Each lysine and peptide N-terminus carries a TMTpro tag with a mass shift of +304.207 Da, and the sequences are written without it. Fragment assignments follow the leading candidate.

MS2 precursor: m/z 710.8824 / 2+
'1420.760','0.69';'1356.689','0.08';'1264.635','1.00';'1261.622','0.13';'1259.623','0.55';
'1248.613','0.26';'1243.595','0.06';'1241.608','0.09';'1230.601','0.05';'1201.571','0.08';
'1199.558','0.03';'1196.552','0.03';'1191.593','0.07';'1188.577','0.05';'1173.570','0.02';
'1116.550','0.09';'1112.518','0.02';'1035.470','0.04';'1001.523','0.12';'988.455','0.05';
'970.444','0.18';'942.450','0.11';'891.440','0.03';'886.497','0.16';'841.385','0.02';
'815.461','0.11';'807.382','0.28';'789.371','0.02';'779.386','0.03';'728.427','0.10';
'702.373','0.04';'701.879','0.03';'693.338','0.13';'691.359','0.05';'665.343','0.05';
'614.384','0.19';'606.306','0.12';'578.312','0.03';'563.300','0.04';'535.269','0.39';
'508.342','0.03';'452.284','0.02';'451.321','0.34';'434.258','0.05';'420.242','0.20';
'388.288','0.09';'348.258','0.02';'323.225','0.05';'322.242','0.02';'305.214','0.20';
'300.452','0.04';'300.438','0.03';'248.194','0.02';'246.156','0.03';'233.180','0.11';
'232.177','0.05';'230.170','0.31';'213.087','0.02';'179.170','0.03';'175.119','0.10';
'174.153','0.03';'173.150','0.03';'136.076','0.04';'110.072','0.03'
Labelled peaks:
451.32	y1+
614.38	y2+
728.43	y3+
886.50	y5+
1001.52	y6+
420.24	b1+
535.27	b2+
693.34	b4+
807.38	b5+
970.44	b6+
789.37	b5-H2O+
665.34	a4+
779.39	a5+
942.45	a6+
701.88	precursor-H2O++
702.37	precursor-NH3++
1420.76	precursor+
136.08	imm Y
305.21	whole tag
Sequences that fit: {"DDTGNYK": "firm, 98%"}
Mods: only the fixed ones; Calculated monoisotopic mass: 1419.7491 Da; Precursor error: +0.8 ppm; Bond coverage: 5 of 6; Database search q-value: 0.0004; Protein: Zinc finger protein 160 (ZNF160, Q9HCG1); Residues: 147-153; Stretches of unproven order: T3-G4

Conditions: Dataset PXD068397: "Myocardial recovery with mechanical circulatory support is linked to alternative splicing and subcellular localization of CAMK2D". organism=Homo sapiens. Proteolysis was carried out with trypsin. Note that the instrument was Q Exactive HF-X. Note that fragments of known charge are reported as if singly charged.